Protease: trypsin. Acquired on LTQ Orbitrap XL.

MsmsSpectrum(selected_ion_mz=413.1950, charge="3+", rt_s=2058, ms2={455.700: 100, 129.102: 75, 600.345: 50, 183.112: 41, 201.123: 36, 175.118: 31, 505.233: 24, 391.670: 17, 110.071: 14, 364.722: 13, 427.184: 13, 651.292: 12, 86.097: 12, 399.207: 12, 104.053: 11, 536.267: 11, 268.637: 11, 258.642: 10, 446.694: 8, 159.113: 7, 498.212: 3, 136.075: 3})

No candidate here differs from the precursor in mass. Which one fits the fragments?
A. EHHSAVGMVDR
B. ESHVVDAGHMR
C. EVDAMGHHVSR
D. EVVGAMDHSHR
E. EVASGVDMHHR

Answer: D
Matched b and y ions: 1 for A, 1 for B, 2 for C, 9 for D and 2 for E.

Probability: 99%
Peak annotations:
- y8^2, 455.70
- a2, 201.12
- y1, 175.12
- y9^2, 505.23
- y6^2, 391.67
- imm H, 110.07
- y7^2, 427.18
- y5, 651.29
- y3, 399.21
- imm M, 104.05
- y4, 536.27
- y4^2, 268.64
- y8-H2O^2, 446.69